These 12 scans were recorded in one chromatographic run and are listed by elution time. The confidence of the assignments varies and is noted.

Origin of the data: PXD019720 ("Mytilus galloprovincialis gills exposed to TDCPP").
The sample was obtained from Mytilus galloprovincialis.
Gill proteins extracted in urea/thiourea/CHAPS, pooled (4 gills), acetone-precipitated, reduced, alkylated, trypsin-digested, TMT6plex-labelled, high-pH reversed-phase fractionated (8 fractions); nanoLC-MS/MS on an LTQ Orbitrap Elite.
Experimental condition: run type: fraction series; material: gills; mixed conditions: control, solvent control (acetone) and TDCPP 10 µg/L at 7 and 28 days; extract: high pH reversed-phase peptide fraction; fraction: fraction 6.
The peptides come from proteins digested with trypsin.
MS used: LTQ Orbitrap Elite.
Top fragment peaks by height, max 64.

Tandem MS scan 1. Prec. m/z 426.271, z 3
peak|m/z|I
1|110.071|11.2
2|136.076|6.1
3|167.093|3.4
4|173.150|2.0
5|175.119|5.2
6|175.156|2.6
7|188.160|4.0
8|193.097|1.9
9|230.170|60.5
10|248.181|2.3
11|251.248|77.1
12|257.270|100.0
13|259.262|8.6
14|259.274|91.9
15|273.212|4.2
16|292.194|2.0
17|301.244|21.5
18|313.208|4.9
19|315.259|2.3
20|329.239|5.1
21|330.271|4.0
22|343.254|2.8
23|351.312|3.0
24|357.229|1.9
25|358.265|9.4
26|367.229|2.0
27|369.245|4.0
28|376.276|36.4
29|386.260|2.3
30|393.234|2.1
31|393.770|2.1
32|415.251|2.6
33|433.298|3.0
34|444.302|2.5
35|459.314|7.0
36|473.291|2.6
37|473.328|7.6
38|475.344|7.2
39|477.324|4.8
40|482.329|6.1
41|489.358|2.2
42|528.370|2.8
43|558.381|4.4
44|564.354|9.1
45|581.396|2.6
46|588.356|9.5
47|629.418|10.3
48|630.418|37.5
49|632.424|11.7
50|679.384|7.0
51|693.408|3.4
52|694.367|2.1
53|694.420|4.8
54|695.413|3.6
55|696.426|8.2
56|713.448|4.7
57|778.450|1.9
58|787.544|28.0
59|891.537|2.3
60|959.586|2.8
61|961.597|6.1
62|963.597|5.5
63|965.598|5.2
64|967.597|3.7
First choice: [TMT6plex]-RLVDSTK[TMT6plex]
Reliability: very likely, 90%
Other possibilities: none
PTMs: a TMT 6/10/11-plex tag on the N-terminus and a TMT 6/10/11-plex tag on K7; Monoisotopic mass: 1275.7916 Da; Intensity explained: 23%; Residues the ladder does not order: none
Labelled peaks:
230.17,tag ion
357.23,b(4) 2+
358.27,y(1)-H2O
376.28,y(1)
459.31,y(2)-H2O
477.32,y(2)
482.33,b(2)-NH3
564.35,y(3)
581.40,b(3)-NH3
679.38,y(4)
696.43,b(4)-NH3
713.45,b(4)
778.45,y(5)
891.54,y(6)

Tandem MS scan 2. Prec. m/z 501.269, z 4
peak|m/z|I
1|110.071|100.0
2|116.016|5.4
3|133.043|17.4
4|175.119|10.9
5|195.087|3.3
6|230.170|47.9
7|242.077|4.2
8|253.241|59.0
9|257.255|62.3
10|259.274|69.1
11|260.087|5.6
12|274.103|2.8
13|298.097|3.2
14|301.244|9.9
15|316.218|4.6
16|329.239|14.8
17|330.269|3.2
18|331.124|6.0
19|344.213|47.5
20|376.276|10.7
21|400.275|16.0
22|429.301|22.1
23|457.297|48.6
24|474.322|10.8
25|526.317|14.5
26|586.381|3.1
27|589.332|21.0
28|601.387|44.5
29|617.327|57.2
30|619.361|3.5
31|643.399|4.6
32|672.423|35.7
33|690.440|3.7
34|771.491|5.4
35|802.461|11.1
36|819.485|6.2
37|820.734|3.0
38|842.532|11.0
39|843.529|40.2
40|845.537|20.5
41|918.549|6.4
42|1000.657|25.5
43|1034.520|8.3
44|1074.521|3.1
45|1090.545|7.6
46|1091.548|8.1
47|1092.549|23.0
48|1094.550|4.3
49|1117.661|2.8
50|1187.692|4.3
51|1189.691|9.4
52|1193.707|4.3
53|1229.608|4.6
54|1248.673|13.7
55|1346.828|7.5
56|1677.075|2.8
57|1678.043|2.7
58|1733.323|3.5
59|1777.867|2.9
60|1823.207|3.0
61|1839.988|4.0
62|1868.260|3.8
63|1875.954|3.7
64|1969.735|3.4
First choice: [TMT6plex]-NIC[Carbamidomethyl]HGSDAVESAK[TMT6plex]R
Reliability: near certain, 99%
Other possibilities: none
PTMs: a TMT 6/10/11-plex tag on the N-terminus, carbamidomethylation on C3 and a TMT 6/10/11-plex tag on K13; Monoisotopic mass: 2001.0468 Da; Intensity explained: 43%; Protein's organism: Mytilus galloprovincialis; Residues the ladder does not order: G5-A8, S11-K13
Labelled peaks:
110.07,imm H
133.04,imm C(cam)
175.12,y(1)
230.17,tag ion
242.08,internal-GSD-H2O
260.09,internal-GSD
274.10,internal-SDA
316.22,a(1)
331.12,internal-GSDA
344.21,b(1)
429.30,a(2)
457.30,b(2)
586.38,y(3)-NH3
589.33,a(3)
617.33,b(3)
690.44,y(4)
802.46,y(5)-NH3
819.49,y(5)
918.55,y(6)
1248.67,y(10)

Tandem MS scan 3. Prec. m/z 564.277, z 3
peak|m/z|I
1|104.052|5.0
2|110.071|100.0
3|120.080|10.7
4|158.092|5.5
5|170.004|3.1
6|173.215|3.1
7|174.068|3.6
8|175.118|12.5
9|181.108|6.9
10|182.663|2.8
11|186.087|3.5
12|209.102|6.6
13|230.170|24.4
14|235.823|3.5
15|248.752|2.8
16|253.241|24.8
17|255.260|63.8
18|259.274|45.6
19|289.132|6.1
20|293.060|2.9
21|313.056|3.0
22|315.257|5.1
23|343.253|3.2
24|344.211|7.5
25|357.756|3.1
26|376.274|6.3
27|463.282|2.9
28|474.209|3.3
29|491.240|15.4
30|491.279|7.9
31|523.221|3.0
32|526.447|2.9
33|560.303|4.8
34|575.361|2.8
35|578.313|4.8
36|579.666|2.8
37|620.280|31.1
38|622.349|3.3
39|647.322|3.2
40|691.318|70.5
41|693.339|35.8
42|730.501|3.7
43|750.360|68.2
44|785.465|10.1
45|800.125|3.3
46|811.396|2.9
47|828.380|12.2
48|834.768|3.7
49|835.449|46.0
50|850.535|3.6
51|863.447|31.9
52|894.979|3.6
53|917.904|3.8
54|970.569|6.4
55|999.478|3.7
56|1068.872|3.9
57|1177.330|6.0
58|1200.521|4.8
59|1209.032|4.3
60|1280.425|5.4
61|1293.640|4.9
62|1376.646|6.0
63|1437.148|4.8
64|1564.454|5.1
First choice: [TMT6plex]-GGFSDGLHAEGGAMR
Reliability: near certain, 99%
Other possibilities: none
PTMs: a TMT 6/10/11-plex tag on the N-terminus; Monoisotopic mass: 1689.8096 Da; Intensity explained: 64%; Protein's organism: Mytilus galloprovincialis; Residues the ladder does not order: G1-G2, G11-M14
Labelled peaks:
104.05,imm M
110.07,imm H
120.08,imm F
158.09,y(1)-NH3
175.12,y(1)
186.09,internal-GGA
209.10,y(4)-NH3 2+
230.17,tag ion
289.13,y(2)-NH3
344.21,b(2)
463.28,a(3)
474.21,y(5)-NH3
491.24,y(5)
491.28,b(3)
560.30,b(4)-H2O
578.31,b(4)
620.28,y(6)
691.32,y(7)
693.34,b(5)
750.36,b(6)
828.38,y(8)
835.45,a(7)
863.45,b(7)

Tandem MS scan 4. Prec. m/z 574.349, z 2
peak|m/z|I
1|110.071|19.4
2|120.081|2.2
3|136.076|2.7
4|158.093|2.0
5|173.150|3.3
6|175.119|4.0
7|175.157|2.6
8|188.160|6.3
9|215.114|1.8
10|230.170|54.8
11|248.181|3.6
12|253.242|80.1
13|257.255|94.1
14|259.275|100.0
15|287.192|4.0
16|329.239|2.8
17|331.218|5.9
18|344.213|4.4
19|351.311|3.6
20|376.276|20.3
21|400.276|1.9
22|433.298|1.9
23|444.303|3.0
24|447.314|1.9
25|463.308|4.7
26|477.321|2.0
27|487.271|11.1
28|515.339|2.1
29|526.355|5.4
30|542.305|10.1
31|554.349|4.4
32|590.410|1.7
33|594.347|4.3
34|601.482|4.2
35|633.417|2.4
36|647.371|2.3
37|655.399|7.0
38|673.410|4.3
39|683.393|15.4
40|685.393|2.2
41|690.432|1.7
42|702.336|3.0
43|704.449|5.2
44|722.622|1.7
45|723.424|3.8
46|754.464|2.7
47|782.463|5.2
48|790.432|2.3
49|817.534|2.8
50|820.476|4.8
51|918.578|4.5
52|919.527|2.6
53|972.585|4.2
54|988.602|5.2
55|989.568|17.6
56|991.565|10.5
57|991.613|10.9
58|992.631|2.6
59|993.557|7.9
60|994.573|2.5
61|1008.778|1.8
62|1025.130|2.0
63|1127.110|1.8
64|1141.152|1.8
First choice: [TMT6plex]-GGPIMSK[TMT6plex]
Reliability: very likely, 90%
Other possibilities: none
PTMs: a TMT 6/10/11-plex tag on the N-terminus and a TMT 6/10/11-plex tag on K7; Monoisotopic mass: 1146.6837 Da; Intensity explained: 17%; Residues the ladder does not order: P3-I4
Labelled peaks:
230.17,tag ion
287.19,b(1)
344.21,b(2)
376.28,y(1)
463.31,y(2)
526.36,a(4)
554.35,b(4)
594.35,y(3)
685.39,b(5)
Probably mixed in: [TMT6plex]-TLAGTVK[TMT6plex] (2+, m/z 574.38): b(2) 444.30, b(3) 515.34, y(4) 633.42, b(5) 673.41, y(5) 704.45, y(6) 817.53

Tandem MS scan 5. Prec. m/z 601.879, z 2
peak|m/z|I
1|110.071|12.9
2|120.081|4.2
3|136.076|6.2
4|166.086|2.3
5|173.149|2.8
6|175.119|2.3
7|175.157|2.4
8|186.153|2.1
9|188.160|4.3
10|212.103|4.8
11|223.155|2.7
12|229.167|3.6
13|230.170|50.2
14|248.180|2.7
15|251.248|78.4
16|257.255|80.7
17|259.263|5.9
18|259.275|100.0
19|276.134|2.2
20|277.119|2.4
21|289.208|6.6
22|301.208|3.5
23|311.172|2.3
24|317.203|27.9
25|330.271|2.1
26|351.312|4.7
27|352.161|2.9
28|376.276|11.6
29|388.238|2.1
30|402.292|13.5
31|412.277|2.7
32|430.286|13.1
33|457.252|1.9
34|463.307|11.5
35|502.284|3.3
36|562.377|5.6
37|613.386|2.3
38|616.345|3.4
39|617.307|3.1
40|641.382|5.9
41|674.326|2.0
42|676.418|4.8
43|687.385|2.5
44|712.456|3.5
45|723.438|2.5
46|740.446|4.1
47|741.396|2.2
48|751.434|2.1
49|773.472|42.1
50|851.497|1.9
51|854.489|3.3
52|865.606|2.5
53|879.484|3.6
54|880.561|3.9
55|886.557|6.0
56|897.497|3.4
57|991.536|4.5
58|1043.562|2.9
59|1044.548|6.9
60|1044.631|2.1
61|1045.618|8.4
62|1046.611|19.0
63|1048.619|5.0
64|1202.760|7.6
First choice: [TMT6plex]-SLPNVSK[TMT6plex]
Reliability: toss-up, 50%
Other possibilities: [TMT6plex]-SIPNVSK[TMT6plex] (toss-up, 50%)
The sequence fits with Ile and with Leu.
Labelled peaks, assuming the first:
230.17,tag ion
289.21,a(1)
311.17,internal-PNV
317.20,b(1)
376.28,y(1)
402.29,a(2)
412.28,b(2)-H2O
430.29,b(2)
463.31,y(2)
562.38,y(3)
613.39,a(4)
641.38,b(4)
676.42,y(4)
712.46,a(5)
740.45,b(5)
773.47,y(5)
886.56,y(6)

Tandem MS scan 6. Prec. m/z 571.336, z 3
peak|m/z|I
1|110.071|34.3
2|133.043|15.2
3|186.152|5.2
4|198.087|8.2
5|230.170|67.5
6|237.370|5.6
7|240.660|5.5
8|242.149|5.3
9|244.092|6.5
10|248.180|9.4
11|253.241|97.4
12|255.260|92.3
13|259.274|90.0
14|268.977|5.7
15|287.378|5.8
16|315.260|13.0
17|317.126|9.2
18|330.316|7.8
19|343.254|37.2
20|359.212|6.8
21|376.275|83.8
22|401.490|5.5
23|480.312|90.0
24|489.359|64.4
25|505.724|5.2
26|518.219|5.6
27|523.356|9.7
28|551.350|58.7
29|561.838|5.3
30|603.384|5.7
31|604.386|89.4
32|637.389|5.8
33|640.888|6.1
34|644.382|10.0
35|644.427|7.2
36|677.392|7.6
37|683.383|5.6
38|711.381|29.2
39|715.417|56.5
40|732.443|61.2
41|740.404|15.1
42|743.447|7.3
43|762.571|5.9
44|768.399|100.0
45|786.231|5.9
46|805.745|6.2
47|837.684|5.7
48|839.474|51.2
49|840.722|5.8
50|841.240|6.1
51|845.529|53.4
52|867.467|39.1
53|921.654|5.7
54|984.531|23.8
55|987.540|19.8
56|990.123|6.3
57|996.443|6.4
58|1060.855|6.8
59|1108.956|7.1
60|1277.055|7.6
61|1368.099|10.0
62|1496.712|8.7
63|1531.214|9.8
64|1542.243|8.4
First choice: [TMT6plex]-LHAC[Carbamidomethyl]GVLQDLK[TMT6plex]
Reliability: near certain, 99%
Other possibilities: none
PTMs: a TMT 6/10/11-plex tag on the N-terminus, carbamidomethylation on C4 and a TMT 6/10/11-plex tag on K11; Monoisotopic mass: 1710.9857 Da; Intensity explained: 64%; Protein's organism: Mytilus galloprovincialis; Residues the ladder does not order: none
Labelled peaks:
110.07,imm H
133.04,imm C(cam)
230.17,tag ion
240.66,b(2) 2+
242.15,internal-LQ
244.09,internal-QD
315.26,a(1)
317.13,internal-C[Carbamidomethyl]GV
343.25,b(1)
376.28,y(1)
480.31,b(2)
489.36,y(2)
523.36,a(3)
551.35,b(3)
604.39,y(3)
683.38,a(4)
711.38,b(4)
715.42,y(4)-NH3
732.44,y(4)
740.40,a(5)
768.40,b(5)
839.47,a(6)
845.53,y(5)
867.47,b(6)

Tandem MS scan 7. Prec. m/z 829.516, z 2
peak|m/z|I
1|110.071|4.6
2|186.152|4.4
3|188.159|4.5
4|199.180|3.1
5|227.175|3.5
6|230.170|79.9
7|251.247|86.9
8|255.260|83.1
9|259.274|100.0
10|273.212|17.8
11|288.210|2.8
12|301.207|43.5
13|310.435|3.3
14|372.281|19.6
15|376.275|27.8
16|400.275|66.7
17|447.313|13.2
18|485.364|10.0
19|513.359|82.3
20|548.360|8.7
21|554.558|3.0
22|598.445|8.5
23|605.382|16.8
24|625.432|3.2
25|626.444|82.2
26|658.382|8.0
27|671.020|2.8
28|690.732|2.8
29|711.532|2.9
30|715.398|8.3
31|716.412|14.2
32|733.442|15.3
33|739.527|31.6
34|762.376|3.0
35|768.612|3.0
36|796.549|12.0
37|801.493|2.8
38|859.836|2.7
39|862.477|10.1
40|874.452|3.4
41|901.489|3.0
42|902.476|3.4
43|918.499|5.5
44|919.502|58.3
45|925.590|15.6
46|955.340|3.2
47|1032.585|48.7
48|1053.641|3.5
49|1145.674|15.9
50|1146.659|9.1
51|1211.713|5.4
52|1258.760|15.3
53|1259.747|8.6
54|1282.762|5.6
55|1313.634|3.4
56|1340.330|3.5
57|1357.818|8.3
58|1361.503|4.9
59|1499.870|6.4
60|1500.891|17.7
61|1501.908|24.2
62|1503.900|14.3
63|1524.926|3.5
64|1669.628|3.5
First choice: [TMT6plex]-AVLLIGEQGTAK[TMT6plex]
Reliability: near certain, 99%
Other possibilities: none
PTMs: a TMT 6/10/11-plex tag on the N-terminus and a TMT 6/10/11-plex tag on K12; Monoisotopic mass: 1657.0180 Da; Intensity explained: 63%; Residues the ladder does not order: none
Labelled peaks:
199.18,internal-LL-CO
227.18,internal-LL
230.17,tag ion
273.21,a(1)
301.21,b(1)
372.28,a(2)
376.28,y(1)
400.28,b(2)
447.31,y(2)
485.36,a(3)
513.36,b(3)
548.36,y(3)
598.45,a(4)
605.38,y(4)
626.44,b(4)
711.53,a(5)
716.41,y(5)-NH3
733.44,y(5)
739.53,b(5)
796.55,b(6)
862.48,y(6)
901.49,y(7)-H2O
902.48,y(7)-NH3
919.50,y(7)
925.59,b(7)
1032.59,y(8)
1053.64,b(8)
1145.67,y(9)
1211.71,b(10)
1258.76,y(10)
1282.76,b(11)
1357.82,y(11)

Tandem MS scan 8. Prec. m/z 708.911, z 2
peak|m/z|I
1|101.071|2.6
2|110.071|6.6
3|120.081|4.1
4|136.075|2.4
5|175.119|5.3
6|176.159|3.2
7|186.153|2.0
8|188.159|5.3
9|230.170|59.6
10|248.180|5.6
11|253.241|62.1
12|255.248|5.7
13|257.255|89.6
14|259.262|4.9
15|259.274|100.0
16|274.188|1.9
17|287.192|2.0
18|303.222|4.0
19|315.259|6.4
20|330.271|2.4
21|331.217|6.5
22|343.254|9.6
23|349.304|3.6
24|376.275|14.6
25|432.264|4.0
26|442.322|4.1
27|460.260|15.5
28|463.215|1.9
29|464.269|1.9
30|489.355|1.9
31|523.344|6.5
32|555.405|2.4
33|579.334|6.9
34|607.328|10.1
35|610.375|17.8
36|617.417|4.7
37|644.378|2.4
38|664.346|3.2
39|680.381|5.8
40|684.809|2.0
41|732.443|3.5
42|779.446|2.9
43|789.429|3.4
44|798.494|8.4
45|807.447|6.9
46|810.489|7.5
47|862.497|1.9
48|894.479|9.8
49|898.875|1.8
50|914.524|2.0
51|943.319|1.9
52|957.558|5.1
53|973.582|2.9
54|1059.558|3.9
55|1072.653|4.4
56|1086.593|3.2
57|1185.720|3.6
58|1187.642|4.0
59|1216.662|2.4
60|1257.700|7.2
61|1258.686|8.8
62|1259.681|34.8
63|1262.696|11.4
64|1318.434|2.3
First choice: [TMT6plex]-TEFTVSFK[TMT6plex]
Reliability: near certain, 99%
Other possibilities: none
PTMs: a TMT 6/10/11-plex tag on the N-terminus and a TMT 6/10/11-plex tag on K8; Monoisotopic mass: 1415.8066 Da; Intensity explained: 29%; Protein's organism: Mytilus galloprovincialis; Residues the ladder does not order: T4-V5
Labelled peaks:
120.08,imm F
230.17,tag ion
303.22,a(1)
331.22,b(1)
376.28,y(1)
432.26,a(2)
460.26,b(2)
523.34,y(2)
579.33,a(3)
607.33,b(3)
610.38,y(3)
779.45,a(5)
789.43,b(5)-H2O
807.45,b(5)
810.49,y(5)
894.48,b(6)
957.56,y(6)
1086.59,y(7)

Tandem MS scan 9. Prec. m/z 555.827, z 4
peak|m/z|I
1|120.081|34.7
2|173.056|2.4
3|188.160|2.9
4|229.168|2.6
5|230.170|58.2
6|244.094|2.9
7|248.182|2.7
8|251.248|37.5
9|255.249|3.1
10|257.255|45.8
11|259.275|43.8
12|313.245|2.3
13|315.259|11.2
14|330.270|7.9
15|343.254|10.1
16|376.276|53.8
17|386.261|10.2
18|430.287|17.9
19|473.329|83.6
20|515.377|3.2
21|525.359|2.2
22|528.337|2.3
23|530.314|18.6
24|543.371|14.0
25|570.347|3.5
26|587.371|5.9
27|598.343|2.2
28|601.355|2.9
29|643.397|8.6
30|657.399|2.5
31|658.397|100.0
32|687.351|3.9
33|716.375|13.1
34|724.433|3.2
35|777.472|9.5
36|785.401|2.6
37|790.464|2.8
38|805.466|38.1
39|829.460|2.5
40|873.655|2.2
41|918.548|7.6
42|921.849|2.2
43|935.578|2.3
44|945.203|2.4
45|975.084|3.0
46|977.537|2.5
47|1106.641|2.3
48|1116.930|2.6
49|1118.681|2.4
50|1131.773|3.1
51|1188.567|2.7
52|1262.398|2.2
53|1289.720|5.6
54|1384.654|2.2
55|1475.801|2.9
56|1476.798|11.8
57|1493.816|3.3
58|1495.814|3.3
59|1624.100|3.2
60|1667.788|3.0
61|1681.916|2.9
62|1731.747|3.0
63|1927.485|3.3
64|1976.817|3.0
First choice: [TMT6plex]-ISLDFIK[TMT6plex]GDADNPK[TMT6plex]
Reliability: near certain, 99%
Other possibilities: none
PTMs: a TMT 6/10/11-plex tag on the N-terminus, a TMT 6/10/11-plex tag on K7 and a TMT 6/10/11-plex tag on K14; Monoisotopic mass: 2219.2770 Da; Intensity explained: 65%; Protein's organism: Mytilus galloprovincialis; Residues the ladder does not order: K7-D9, A10-D11
Labelled peaks:
120.08,imm F
173.06,internal-GD
230.17,tag ion
244.09,internal-GDA
315.26,a(1)
343.25,b(1)
376.28,y(1)
430.29,b(2)
473.33,y(2)
515.38,a(3)
525.36,b(3)-H2O
530.31,internal-K[TMT6plex]GD
543.37,b(3)
570.35,y(3)-NH3
587.37,y(3)
601.36,internal-K[TMT6plex]GDA
643.40,internal-IK[TMT6plex]GD
658.40,b(4)
724.43,b(9) 2+
777.47,a(5)
805.47,b(5)
918.55,b(6)

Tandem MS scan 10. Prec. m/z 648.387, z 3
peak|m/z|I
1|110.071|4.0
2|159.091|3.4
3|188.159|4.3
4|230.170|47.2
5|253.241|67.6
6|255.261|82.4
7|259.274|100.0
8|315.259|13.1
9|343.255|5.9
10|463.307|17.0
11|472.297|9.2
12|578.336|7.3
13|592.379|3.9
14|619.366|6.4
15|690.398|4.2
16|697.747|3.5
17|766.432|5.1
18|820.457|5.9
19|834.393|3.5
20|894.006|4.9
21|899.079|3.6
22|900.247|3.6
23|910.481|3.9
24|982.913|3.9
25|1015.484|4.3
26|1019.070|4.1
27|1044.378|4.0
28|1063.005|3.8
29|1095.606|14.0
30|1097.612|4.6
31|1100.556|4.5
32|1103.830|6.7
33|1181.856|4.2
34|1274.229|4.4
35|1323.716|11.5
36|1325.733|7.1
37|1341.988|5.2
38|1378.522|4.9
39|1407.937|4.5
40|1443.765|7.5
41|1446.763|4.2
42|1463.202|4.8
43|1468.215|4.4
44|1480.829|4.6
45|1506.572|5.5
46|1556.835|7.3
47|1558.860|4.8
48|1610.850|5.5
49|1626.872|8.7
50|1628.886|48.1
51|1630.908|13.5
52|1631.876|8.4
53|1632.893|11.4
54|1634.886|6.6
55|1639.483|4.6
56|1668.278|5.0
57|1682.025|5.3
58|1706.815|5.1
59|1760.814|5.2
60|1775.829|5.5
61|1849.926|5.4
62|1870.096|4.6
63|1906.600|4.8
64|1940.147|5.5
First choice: [TMT6plex]-IEFFK[TMT6plex]EIDSK[TMT6plex]
Reliability: very likely, 90%
Other possibilities: none
PTMs: a TMT 6/10/11-plex tag on the N-terminus, a TMT 6/10/11-plex tag on K5 and a TMT 6/10/11-plex tag on K10; Monoisotopic mass: 1942.1384 Da; Intensity explained: 17%; Protein's organism: Mytilus galloprovincialis; Residues the ladder does not order: E6-I7, S9-K10
Labelled peaks:
230.17,tag ion
315.26,a(1)
343.26,b(1)
463.31,y(2)
472.30,b(2)
578.34,y(3)
619.37,b(3)
766.43,b(4)
820.46,y(5)
1480.83,b(8)

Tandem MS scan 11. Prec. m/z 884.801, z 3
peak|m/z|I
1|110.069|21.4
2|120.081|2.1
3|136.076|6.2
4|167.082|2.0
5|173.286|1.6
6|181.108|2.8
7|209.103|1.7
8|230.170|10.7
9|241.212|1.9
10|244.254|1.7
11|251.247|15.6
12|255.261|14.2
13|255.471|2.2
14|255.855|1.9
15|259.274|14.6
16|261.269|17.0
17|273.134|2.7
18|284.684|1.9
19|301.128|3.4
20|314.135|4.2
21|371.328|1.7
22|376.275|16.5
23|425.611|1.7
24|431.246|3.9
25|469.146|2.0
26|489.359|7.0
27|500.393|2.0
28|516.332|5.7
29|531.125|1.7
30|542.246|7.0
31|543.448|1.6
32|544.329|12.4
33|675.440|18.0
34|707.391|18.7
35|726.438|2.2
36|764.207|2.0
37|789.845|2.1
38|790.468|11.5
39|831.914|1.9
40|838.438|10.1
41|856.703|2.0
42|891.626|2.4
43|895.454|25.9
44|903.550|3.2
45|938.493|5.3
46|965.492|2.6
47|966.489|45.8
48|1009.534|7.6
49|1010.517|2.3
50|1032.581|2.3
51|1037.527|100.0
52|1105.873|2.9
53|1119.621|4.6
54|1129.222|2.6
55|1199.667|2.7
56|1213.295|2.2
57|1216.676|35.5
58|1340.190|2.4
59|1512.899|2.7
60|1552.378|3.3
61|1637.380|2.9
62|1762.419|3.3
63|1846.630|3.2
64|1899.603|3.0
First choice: [TMT6plex]-SNIYMGAAHYVPSEIDWIK[TMT6plex]
Reliability: near certain, 99%
Other possibilities: none
PTMs: a TMT 6/10/11-plex tag on the N-terminus and a TMT 6/10/11-plex tag on K19; Monoisotopic mass: 2651.3823 Da; Intensity explained: 74%; Protein's organism: Mytilus galloprovincialis; Residues the ladder does not order: S1-N2, H9-V11, S13-E14
Labelled peaks:
110.07,imm H
136.08,imm Y
181.11,internal-AH-CO
209.10,internal-AH
230.17,tag ion
273.13,internal-HY-CO
301.13,internal-HY
314.14,internal-PSE
376.28,y(1)
431.25,b(2)
489.36,y(2)
516.33,a(3)
542.25,internal-PSEID
544.33,b(3)
675.44,y(3)
707.39,b(4)
790.47,y(4)
838.44,b(5)
895.45,b(6)
903.55,y(5)
938.49,a(7)
966.49,b(7)
1009.53,a(8)
1037.53,b(8)
1119.62,y(7)
1216.68,y(8)

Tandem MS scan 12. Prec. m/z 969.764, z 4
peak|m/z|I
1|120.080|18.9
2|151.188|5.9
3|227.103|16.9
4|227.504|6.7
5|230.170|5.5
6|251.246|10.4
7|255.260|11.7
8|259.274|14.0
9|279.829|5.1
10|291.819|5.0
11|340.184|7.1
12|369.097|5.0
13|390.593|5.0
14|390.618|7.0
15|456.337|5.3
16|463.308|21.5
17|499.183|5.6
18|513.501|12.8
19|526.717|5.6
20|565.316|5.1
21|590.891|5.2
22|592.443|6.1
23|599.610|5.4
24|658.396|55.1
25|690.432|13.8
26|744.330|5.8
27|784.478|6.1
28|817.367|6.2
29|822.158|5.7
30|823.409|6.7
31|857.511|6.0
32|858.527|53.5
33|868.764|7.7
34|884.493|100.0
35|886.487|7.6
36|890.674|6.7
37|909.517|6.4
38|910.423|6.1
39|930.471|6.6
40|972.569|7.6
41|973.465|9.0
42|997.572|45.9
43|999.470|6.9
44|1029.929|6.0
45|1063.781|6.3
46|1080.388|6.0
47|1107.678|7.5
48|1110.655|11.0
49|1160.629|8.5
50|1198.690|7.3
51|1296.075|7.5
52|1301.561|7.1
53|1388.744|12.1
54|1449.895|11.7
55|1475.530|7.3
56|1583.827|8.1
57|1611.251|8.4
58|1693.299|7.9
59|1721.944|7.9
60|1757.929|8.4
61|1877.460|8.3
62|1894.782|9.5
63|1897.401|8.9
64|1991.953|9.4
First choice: [TMT6plex]-LLSDPEILSAFQDPEVSAAFQDISTNPANISK[TMT6plex]
Reliability: very likely, 90%
Other possibilities: none
PTMs: a TMT 6/10/11-plex tag on the N-terminus and a TMT 6/10/11-plex tag on K32; Monoisotopic mass: 3875.0246 Da; Intensity explained: 52%; Protein's organism: Mytilus galloprovincialis; Residues the ladder does not order: L1-L2, S3-D4, P5-E6, S9-Q21, D22-I23, S24-T25, P27-A28, N29-I30, S31-K32
Labelled peaks:
120.08,imm F
227.10,internal-PE
230.17,tag ion
340.18,internal-PEI
456.34,b(2)
463.31,y(2)
658.40,b(4)
690.43,y(4)
858.53,y(6)
884.49,b(6)
972.57,y(7)
997.57,b(7)
1110.66,b(8)
1160.63,y(9)
1388.74,y(11)